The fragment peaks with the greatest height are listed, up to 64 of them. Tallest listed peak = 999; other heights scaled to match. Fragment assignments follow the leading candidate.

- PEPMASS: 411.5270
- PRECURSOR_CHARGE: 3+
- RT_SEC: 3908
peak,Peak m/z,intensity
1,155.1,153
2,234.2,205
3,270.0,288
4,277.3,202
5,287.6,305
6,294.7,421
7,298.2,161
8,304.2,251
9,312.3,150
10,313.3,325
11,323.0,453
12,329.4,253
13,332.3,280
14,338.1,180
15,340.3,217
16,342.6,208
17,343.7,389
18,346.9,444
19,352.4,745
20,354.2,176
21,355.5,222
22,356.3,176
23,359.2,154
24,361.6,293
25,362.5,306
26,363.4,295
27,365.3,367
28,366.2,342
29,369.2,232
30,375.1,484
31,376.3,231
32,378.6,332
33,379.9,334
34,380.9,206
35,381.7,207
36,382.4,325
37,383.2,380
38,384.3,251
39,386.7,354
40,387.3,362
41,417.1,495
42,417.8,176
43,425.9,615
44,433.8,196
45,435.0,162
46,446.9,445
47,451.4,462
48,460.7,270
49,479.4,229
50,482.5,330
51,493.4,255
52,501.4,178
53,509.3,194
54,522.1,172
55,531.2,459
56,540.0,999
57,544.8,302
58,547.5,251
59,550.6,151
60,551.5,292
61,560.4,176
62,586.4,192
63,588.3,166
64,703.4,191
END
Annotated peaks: {"b2": 155.1, "b3": 270.0, "y2": 304.2, "b6^2": 323.0, "y5^2": 352.4, "b4": 383.2, "y6^2": 425.9, "y3": 451.4, "y7^2": 482.5, "y8^2": 540.0, "y4 or y9^2": 588.3, "y5": 703.4}
Sequences that fit: {"GPDLFN[Deamidated]HFER": "confident"}
Mods: deamidation on N6 | Elemental formula: C56H77N15O17 | Precursor mass error: -2.4 ppm | Cleavages seen: 7 of 9 | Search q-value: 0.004 | Measured neutral mass: 1231.559 Da | Order not fixed by the main ion series: G1-P2, E9-R10

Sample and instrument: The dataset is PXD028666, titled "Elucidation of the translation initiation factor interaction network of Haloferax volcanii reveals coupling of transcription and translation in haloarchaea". Sample origin: Haloferax volcanii. Recorded for this sample: material: cytoplasmic extract, nickel affinity eluate; extract: His6-tag co-affinity isolation, tryptic digest. Enzyme: trypsin. The peptide ions were fragmented by CID; the mass spectrometer was LTQ Orbitrap Velos. Low-resolution MS/MS; allow 0.5 m/z on fragment masses.